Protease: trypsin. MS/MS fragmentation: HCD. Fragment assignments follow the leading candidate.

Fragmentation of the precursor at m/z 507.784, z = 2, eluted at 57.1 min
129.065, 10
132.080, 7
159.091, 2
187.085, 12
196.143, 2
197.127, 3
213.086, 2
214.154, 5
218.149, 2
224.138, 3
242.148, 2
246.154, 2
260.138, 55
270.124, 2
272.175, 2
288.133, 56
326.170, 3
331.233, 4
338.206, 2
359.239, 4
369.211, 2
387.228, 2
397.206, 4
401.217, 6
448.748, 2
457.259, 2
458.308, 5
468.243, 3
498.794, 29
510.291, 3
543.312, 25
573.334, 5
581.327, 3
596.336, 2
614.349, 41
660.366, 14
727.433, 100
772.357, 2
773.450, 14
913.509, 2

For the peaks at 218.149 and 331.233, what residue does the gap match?
The peaks are 113.084 apart, matching leucine or isoleucine (L/I) with residue mass 113.084.

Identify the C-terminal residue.
Residue: lysine (K).

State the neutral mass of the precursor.
1013.553 Da, i.e. (m/z − 1.00728) × 2.

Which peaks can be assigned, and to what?
218.149 → y2 +AK
331.233 → y3 +L
543.312 → y5 +PD
614.349 → y6 +A
727.433 → y7 +I
913.509 → y8 +W
457.259 → y8++
288.133 → b2 +TW
401.217 → b3 +I
596.336 → y6-H2O
448.748 → y8-NH3++
270.124 → b2-H2O
260.138 → a2
213.086 → internal PD
326.170 → internal PDL
397.206 → internal IAPD
159.091 → immonium W

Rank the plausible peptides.
TWIAPDLAK
Confidence in the match: high
Probably mixed in: QLLSDVIAR (2+), giving b2 242.148, y2 246.154, y3 359.239, y4 458.308, y5 573.334, y6 660.366, y7 773.450